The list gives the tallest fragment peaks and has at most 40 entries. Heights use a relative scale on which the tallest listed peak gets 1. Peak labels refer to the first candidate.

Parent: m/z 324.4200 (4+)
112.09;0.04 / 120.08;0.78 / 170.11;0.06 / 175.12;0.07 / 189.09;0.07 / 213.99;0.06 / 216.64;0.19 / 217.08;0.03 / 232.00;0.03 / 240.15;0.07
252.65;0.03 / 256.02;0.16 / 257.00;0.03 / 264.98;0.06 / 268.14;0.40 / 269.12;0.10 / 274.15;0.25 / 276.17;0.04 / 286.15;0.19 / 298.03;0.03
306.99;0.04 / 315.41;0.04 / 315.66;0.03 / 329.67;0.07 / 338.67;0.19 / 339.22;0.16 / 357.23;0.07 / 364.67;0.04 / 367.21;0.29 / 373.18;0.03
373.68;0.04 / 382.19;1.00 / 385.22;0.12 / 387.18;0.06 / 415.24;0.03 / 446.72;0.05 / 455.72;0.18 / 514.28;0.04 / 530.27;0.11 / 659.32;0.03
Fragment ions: 175.12 = y1 +R; 276.17 = y2 +T; 216.64 = y3^2 +R; 274.15 = y4^2 +D; 338.67 = y5^2 +E; 382.19 = y6^2 +S; 455.72 = y7^2 +F; 286.15 = b2 +ER; 385.22 = b3 +V; 415.24 = y3-NH3; 530.27 = y4-NH3; 659.32 = y5-NH3; 329.67 = y5-H2O^2; 373.18 = y6-H2O^2; 446.72 = y7-H2O^2; 268.14 = b2-H2O; 269.12 = b2-NH3; 367.21 = b3-H2O; 514.28 = b4-H2O; 357.23 = a3; 189.09 = internal-SE-CO; 217.08 = internal-SE; 112.09 = imm. R-NH3; 120.08 = imm. F
Likeliest peptide: ERVFSEDRTR [99%]
Mods: none | Monoisotopic mass: 1293.6426 Da | Source protein: RAC-gamma serine/threonine-protein kinase (AKT3, Q9Y243) | Location: 240-249

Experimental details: This sample is of Homo sapiens origin. Proteolysis was carried out with trypsin. Acquired with HCD fragmentation.